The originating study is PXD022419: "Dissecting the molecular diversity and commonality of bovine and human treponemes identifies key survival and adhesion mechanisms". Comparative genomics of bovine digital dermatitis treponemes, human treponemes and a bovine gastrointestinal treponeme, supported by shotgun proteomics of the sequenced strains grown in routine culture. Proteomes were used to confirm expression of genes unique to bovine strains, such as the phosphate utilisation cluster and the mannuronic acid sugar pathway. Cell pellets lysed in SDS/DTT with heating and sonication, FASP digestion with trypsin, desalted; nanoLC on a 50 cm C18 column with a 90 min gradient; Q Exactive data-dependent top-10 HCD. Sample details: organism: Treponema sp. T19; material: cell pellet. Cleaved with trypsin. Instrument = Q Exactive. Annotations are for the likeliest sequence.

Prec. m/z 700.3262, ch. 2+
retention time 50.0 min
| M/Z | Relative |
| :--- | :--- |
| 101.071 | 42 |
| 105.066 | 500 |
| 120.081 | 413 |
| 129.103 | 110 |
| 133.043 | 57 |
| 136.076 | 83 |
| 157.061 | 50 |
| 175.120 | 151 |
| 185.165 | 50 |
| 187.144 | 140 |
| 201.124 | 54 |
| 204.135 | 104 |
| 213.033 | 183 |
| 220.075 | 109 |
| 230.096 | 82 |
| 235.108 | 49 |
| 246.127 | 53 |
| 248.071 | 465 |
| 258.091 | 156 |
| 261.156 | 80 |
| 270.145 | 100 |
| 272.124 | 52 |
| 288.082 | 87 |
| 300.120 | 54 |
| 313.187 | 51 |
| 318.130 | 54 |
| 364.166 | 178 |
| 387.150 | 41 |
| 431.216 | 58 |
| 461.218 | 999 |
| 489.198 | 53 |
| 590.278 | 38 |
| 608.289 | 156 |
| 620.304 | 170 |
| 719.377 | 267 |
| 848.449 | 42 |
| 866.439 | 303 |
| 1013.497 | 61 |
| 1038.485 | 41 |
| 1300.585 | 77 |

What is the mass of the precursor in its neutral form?
The value is 1398.638 Da, the product of (m/z − 1.00728) and 2.

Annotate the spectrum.
120.08 is Imm-F, 129.10 is a2, 175.12 is y1, 272.12 is b3, 288.08 is internal GDD, 387.15 is b4, 620.30 is y5, 719.38 is y6, 866.44 is y7, 1013.50 is y8, 1300.59 is y11

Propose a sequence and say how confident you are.
VGDDFFVTNTER (0.90)